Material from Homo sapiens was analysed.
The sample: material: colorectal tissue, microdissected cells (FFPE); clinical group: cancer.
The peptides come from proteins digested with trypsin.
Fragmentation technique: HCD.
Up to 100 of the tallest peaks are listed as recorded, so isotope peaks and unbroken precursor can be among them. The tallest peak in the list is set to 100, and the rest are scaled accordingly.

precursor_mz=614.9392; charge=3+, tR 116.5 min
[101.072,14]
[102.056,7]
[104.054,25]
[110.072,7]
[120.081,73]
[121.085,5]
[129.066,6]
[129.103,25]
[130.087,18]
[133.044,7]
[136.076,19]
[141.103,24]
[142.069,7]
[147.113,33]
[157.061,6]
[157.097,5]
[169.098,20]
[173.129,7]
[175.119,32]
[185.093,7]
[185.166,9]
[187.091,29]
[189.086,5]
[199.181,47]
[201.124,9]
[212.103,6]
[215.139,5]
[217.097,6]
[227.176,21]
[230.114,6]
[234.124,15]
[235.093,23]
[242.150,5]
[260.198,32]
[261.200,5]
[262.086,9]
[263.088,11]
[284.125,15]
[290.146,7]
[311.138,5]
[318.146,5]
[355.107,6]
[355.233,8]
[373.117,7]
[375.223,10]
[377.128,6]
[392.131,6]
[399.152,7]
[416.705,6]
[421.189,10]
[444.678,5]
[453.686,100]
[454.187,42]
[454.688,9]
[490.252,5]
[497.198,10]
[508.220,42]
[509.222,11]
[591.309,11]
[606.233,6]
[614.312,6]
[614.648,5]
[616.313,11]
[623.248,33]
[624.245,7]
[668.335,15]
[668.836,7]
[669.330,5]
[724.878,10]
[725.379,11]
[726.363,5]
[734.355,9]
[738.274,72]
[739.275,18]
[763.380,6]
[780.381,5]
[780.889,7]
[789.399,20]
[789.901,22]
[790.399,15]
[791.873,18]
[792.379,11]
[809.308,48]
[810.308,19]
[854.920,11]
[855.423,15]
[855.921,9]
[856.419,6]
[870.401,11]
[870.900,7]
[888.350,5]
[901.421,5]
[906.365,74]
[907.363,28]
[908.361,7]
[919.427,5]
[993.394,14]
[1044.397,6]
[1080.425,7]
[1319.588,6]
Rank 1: LLQTC[Carbamidomethyl]FSSPADDSMDR
Estimated confidence: near certain
Not ruled out: none
Mods: carbamidomethylation on C5
Calculated mass: 1841.7924 Da
Protein's organism: Homo sapiens
Neutral mass: 1841.796 Da
Order taken from the database: T4-F6
Matched peaks: 175.119 [y1], 290.146 [y2], 421.189 [y3], 508.220 [y4], 623.248 [y5], 738.274 [y6], 809.308 [y7], 906.365 [y8], 453.686 [y8^2], 993.394 [y9], 497.198 [y9^2], 1080.425 [y10], 227.176 [b2], 355.233 [b3], 763.380 [b6], 888.350 [y8-H2O], 444.678 [y8-H2O^2], 919.427 [b8-H2O], 199.181 [a2], 141.103 [int. PA-CO], 157.097 [int. SP-CO], 169.098 [int. PA], 185.093 [int. SP], 212.103 [int. QT-H2O], 230.114 [int. QT], 242.150 [int. LQ], 262.086 [int. TC[Carbamidomethyl]], 284.125 [int. PAD], 399.152 [int. PADD], 101.072 [imm Q], 104.054 [imm M], 120.081 [imm F], 133.044 [imm C(cam)], 121.085 [imm F iso1], 454.187 [y8^2 iso1], 454.688 [y8^2 iso2], 509.222 [y4 iso1], 624.245 [y5 iso1], 739.275 [y6 iso1], 810.308 [y7 iso1], 907.363 [y8 iso1], 908.361 [y8 iso2]